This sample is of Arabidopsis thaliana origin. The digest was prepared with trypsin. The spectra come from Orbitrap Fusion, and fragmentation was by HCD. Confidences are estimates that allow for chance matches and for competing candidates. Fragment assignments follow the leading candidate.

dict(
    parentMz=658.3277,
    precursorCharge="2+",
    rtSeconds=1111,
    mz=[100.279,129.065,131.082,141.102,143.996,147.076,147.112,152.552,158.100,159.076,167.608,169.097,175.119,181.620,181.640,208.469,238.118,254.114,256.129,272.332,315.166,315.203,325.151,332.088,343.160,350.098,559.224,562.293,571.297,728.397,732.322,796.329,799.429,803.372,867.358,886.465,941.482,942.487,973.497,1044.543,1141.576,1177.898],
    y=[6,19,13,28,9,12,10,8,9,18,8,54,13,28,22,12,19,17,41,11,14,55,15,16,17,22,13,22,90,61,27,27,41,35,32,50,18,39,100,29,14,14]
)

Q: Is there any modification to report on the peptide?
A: The answer is no.

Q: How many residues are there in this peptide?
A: Peptide length = 15 residues.

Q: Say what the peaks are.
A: y1 +K 147.112; y3 +PA 315.203; y8 728.397; y9 +A 799.429; y10 +S 886.465; y11 +S 973.497; y12 +A 1044.543; y13 +P 1141.576; y13^2+ 571.297; b4 343.160; y13-18^2+ 562.293; b3-18 254.114; b4-18 325.151; a2 147.076; a4 315.166; int. AS-28 131.082; int. PA-28 141.102; int. AS 159.076; int. PA 169.097; int. SPA-18 238.118; int. SPA 256.129

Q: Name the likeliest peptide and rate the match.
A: SSPASSAAPSSAPAK
Probability: 99%

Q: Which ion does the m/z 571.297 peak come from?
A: Peak m/z 571.297 -> y13^2+: the last 13 residues (PASSAAPSSAPAK), charge 2+.

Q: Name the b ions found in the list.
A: b4.

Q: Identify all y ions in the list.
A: y1, y3, y8, y9, y10, y11, y12 and y13.